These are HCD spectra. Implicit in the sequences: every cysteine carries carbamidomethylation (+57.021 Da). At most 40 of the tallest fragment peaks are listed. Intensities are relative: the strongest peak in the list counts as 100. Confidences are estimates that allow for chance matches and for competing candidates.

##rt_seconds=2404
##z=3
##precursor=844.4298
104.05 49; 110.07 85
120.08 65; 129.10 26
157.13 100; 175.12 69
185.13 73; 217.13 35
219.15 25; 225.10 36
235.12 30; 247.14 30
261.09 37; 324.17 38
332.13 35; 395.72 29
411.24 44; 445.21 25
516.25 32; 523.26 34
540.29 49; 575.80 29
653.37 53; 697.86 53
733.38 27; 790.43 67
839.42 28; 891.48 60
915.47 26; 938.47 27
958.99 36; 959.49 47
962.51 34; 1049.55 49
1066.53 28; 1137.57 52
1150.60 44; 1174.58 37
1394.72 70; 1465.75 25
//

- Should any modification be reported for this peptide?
  No, there is none to report.

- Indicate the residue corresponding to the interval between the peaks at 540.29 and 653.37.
  Subtraction gives 113.08, which matches the residue mass of leucine or isoleucine (L/I) (113.08).

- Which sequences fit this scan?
  ALMEAVSHVQAPFTSATHLEHVR [0.99]

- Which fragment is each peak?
  imm. M = 104.05, imm. H = 110.07, imm. F = 120.08, a2 = 157.13, y1 = 175.12, b2 = 185.13, int(SH) = 225.10, int(ME) = 261.09, int(VSH) = 324.17, int(MEA) = 332.13, y6^2+ = 395.72, y3 = 411.24, b4 = 445.21, b5 = 516.25, y4-NH3 = 523.26, y4 = 540.29, y10^2+ = 575.80, y5 = 653.37, y12^2+ = 697.86, y13^2+ = 733.38, y6 = 790.43, y7 = 891.48, y16^2+ = 915.47, b9 = 938.47, y17^2+ = 958.99, y17^2+ isotope = 959.49, y8 = 962.51, y9 = 1049.55, b10 = 1066.53, b11 = 1137.57, y10 = 1150.60, y12 = 1394.72, y13 = 1465.75

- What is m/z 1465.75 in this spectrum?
  The ion observed at m/z 1465.75 is y13. It represents the last 13 residues (APFTSATHLEHVR), charge 1+.

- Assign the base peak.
  Peak at m/z 157.13, assigned a2: the first 2 residues (AL), charge 1+, minus CO.

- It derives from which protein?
  Brefeldin A-inhibited guanine nucleotide-exchange protein 1 (ARFGEF1, Q9Y6D6), residues 924 to 946.

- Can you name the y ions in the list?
  y1, y3, y4, y5, y6, y7, y8, y9, y10, y12, y13, y16 and y17.